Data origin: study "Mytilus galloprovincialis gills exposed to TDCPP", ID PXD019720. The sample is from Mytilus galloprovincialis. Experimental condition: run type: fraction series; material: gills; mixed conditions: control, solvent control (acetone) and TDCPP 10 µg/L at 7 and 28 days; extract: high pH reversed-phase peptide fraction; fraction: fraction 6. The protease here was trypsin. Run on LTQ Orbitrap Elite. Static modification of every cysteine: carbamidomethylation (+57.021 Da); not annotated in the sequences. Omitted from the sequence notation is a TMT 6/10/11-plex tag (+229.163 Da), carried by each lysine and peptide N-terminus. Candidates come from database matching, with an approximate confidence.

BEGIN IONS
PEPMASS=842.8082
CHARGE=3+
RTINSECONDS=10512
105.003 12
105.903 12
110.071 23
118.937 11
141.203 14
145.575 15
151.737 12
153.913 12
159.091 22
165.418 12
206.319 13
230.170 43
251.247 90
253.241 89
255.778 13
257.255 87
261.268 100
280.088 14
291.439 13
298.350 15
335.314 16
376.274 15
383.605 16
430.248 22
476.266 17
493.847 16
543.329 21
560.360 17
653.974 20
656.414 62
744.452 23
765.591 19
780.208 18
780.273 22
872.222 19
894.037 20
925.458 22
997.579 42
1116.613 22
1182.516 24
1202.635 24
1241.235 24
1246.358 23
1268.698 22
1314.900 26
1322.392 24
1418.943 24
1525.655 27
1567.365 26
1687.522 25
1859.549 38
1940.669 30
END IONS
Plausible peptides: {"EALLLNNNWLSGIDKPDR": "good, 90%"}
Theoretical neutral mass: 2525.4008 Da
Explained intensity: 20%
Measured neutral mass: 2525.403 Da
Peaks accounted for: 145.575 y(2)^2; 159.091 immonium W; 230.170 tag ion; 430.248 b(2); 543.329 b(3); 656.414 b(4); 744.452 y(4); 997.579 b(7); 1116.613 y(8)